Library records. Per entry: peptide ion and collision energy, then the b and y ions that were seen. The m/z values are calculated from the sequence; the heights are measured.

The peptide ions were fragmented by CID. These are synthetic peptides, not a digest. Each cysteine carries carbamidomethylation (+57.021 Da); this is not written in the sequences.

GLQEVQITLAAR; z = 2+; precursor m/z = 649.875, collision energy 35
<pre>
(246.156 193) (y2);
(299.171 54) (b3);
(317.193 360) (y3);
(428.214 156) (b4);
(430.277 411) (y4);
(527.282 564) (b5);
(531.325 548) (y5);
(564.822 561) (y10(2+));
(621.364 67) (y11(2+));
(644.409 369) (y6);
(655.341 15) (b6);
(768.425 439) (b7);
(772.468 1000) (y7);
(869.473 348) (b8);
(871.536 320) (y8);
(982.557 281) (b9);
(1000.579 299) (y9);
(1053.594 321) (b10);
(1124.631 203) (b11);
(1128.637 21) (y10)
</pre>

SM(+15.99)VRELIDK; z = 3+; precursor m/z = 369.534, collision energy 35
<pre>
(131.574 5) (y2(2+));
(147.113 79) (y1);
(188.116 43) (y3(2+));
(235.075 183) (b2);
(244.658 35) (y4(2+));
(245.626 56) (b4(2+));
(262.140 61) (y2);
(309.179 19) (y5(2+));
(310.147 66) (b5(2+));
(334.143 69) (b3);
(375.224 65) (y3);
(387.229 205) (y6(2+));
(423.231 35) (b7(2+));
(436.764 1000) (y7(2+));
(480.745 58) (b8(2+));
(488.308 42) (y4);
(490.244 29) (b4);
(510.281 196) (y8(2+));
(617.350 17) (y5);
(619.287 25) (b5);
(732.371 31) (b6);
(845.455 3) (b7)
</pre>

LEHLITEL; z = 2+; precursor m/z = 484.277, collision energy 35
<pre>
(243.134 359) (b2);
(247.142 1) (b4(2+));
(261.145 113) (y2);
(303.684 1) (b5(2+));
(354.208 26) (b6(2+));
(362.192 438) (y3);
(363.213 65) (y6(2+));
(380.193 55) (b3);
(418.729 550) (b7(2+));
(427.735 19) (y7(2+));
(475.276 169) (y4);
(493.277 140) (b4);
(588.360 36) (y5);
(606.361 848) (b5);
(707.409 452) (b6);
(725.419 26) (y6);
(836.451 1000) (b7);
(854.462 28) (y7)
</pre>

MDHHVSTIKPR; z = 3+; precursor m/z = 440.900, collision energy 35
<pre>
(175.119 51) (y1);
(200.637 14) (y3(2+));
(247.075 105) (b2);
(257.179 72) (y4(2+));
(261.100 9) (b4(2+));
(272.172 218) (y2);
(307.703 163) (y5(2+));
(310.634 75) (b5(2+));
(351.219 288) (y6(2+));
(354.150 119) (b6(2+));
(384.134 209) (b3);
(400.267 664) (y3);
(400.753 664) (y7(2+));
(404.674 182) (b7(2+));
(461.216 63) (b8(2+));
(469.283 901) (y8(2+));
(513.351 179) (y4);
(521.193 190) (b4);
(525.263 18) (b9(2+));
(537.812 806) (y9(2+));
(573.790 32) (b10(2+));
(595.325 1000) (y10(2+));
(614.398 199) (y5);
(620.261 131) (b5);
(701.430 170) (y6);
(707.293 23) (b6);
(800.499 57) (y7);
(808.341 12) (b7);
(921.425 22) (b8);
(937.558 20) (y8)
</pre>

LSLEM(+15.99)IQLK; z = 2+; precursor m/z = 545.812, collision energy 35
<pre>
(201.123 114) (b2);
(251.173 12) (y4(2+));
(260.197 195) (y2);
(314.207 29) (b3);
(324.691 5) (y5(2+));
(388.255 189) (y3);
(389.212 44) (y6(2+));
(443.250 88) (b4);
(445.754 1000) (y7(2+));
(489.270 168) (y8(2+));
(501.340 170) (y4);
(590.285 78) (b5);
(648.375 288) (y5);
(703.370 114) (b6);
(777.417 476) (y6);
(831.428 208) (b7);
(890.502 405) (y7);
(944.512 154) (b8);
(977.534 142) (y8)
</pre>

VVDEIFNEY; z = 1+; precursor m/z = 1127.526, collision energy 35
<pre>
(685.319 130) (y5);
(703.366 238) (b6);
(814.362 51) (y6);
(817.409 198) (b7);
(929.389 836) (y7);
(946.452 1000) (b8);
(1028.457 3) (y8)
</pre>

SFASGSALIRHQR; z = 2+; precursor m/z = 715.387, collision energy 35
<pre>
(235.108 167) (b2);
(303.178 248) (y2);
(306.145 135) (b3);
(393.177 33) (b4);
(411.756 64) (y6(2+));
(440.236 1000) (y3);
(447.275 102) (y7(2+));
(450.198 40) (b5);
(490.791 103) (y8(2+));
(495.772 30) (b10(2+));
(519.302 308) (y9(2+));
(537.230 158) (b6);
(562.818 195) (y10(2+));
(564.301 80) (b11(2+));
(596.338 113) (y4);
(598.336 263) (y11(2+));
(608.267 100) (b7);
(628.331 269) (b12(2+));
(709.422 82) (y5);
(721.352 74) (b8);
(822.506 60) (y6);
(834.436 127) (b9);
(893.543 66) (y7);
(980.575 37) (y8);
(990.537 629) (b10);
(1037.596 50) (y9);
(1124.628 42) (y10);
(1127.596 288) (b11);
(1195.665 26) (y11);
(1255.654 837) (b12);
(1342.734 2) (y12)
</pre>

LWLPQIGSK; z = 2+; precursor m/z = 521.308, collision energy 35
<pre>
(147.113 1) (y1);
(202.629 1) (y4(2+));
(234.145 4) (y2);
(291.166 16) (y3);
(300.171 693) (b2);
(315.184 4) (y6(2+));
(371.727 20) (y7(2+));
(404.250 18) (y4);
(413.255 354) (b3);
(464.766 37) (y8(2+));
(510.307 11) (b4);
(532.309 6) (y5);
(629.362 1000) (y6);
(638.366 11) (b5);
(742.446 970) (y7);
(751.450 21) (b6);
(808.472 7) (b7);
(895.504 10) (b8);
(928.525 31) (y8)
</pre>